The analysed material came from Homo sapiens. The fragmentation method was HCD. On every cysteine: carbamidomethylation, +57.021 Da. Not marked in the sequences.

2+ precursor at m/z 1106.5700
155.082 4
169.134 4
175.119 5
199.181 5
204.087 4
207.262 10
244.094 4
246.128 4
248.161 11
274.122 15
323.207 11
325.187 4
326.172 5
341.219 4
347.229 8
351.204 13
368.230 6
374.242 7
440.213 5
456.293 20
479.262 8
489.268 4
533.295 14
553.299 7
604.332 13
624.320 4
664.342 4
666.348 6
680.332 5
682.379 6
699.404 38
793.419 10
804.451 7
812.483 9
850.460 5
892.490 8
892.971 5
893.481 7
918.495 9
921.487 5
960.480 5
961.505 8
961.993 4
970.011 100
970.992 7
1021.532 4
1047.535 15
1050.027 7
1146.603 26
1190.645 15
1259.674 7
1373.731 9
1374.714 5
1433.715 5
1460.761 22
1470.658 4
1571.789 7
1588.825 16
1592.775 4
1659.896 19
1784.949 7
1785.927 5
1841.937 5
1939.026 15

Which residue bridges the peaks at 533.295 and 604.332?
The gap equals 71.037 and corresponds to alanine (A), which has a residue mass of 71.037.

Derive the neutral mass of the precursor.
Neutral mass: 2211.125 Da; formula: (m/z − 1.00728) × 2.

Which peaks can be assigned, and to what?
248.16 y2, 347.23 y3, 533.30 y5, 604.33 y6, 804.45 y8, 918.50 y9, 1047.54 y10, 1146.60 y11, 1259.67 y12, 1373.73 y13, 1460.76 y14, 1588.83 y15, 1784.95 y17, 892.97 y17++, 921.49 y18++, 1939.03 y19, 970.01 y19++, 1050.03 y20++, 274.12 b2, 624.32 b6, 699.40 y7-H2O, 1571.79 y15-NH3, 961.51 y19-NH3++, 246.13 a2, 155.08 PG internal, 244.09 EN internal, 325.19 PVQ internal, 351.20 PGPV internal, 479.26 PGPVQ internal

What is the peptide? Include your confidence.
ICPGPVQSNIVENSLAGEVTK (very strong, 99%)